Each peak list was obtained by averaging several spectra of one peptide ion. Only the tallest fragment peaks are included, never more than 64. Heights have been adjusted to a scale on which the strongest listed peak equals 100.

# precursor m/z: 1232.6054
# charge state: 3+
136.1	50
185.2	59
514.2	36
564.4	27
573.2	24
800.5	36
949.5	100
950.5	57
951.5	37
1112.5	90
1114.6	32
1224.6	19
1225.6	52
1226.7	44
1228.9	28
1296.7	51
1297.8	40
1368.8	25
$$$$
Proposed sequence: DPPVPTFPHHEFAEIPDVSDTAALYGAQELLYR (confidence 60%) or other (confidence 40%)
Peak assignments:
imm Y 136.1
a(2) 185.2
y(4) 564.4
y(8) 949.5
y(8) iso1 950.5
y(9) 1112.5
b(20) 2+ 1114.6
y(10) 1225.6
y(10) iso1 1226.7
y(11) 1296.7
y(11) iso1 1297.8

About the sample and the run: The sample under study is from Zea mays. Tandem mass spectra were obtained by HCD. Expect fragment mass errors of up to 0.5 m/z.